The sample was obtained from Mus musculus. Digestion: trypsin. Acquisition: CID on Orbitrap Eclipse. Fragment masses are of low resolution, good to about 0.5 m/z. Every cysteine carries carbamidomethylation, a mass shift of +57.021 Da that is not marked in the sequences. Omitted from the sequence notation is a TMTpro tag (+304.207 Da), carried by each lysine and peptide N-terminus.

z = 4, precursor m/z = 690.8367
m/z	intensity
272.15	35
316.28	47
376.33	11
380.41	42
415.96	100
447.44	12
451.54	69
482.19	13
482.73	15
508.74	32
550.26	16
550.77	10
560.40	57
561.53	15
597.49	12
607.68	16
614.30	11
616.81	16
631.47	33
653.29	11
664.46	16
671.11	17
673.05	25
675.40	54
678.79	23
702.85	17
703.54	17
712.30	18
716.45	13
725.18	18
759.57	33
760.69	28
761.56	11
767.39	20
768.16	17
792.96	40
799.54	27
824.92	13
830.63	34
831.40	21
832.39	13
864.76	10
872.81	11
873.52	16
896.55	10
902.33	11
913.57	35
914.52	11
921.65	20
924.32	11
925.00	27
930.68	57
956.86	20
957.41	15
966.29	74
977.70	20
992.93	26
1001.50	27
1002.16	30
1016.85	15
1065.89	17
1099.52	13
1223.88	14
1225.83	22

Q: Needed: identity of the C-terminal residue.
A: Residue: arginine (R).

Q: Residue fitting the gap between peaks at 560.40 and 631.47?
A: The residue matching the gap of 71.07 is alanine (A), residue mass 71.04.

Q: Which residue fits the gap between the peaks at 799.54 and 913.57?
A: With a residue mass of 114.04, asparagine (N) matches the gap of 114.03.

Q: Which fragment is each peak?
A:
mz,ion
272.15,y2
316.28,b4(2+)
376.33,b1
380.41,b5(2+)
415.96,b6(2+)
447.44,b2
451.54,b7(2+)
560.40,b3
561.53,b3 13C
597.49,y5
631.47,b4
678.79,y11(2+)
702.85,b11(2+)
759.57,b5
767.39,b12(2+)
792.96,y13(2+)
799.54,y7
830.63,b6
896.55,y8-NH3
913.57,y8
914.52,y8 13C
921.65,y15-H2O(2+)
930.68,y15(2+)
966.29,y16(2+)
1001.50,y17(2+)
1065.89,y18(2+)
1099.52,y9

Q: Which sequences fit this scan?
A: AALAQAADCEVEQWNSDDPIPR, 0.99

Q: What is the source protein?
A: Glyoxylate reductase/hydroxypyruvate reductase (Grhpr, Q91Z53), residues 21 to 42.

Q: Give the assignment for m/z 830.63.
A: The annotation at m/z 830.63 is b6, which stands for the first 6 residues (AALAQA), charge 1+.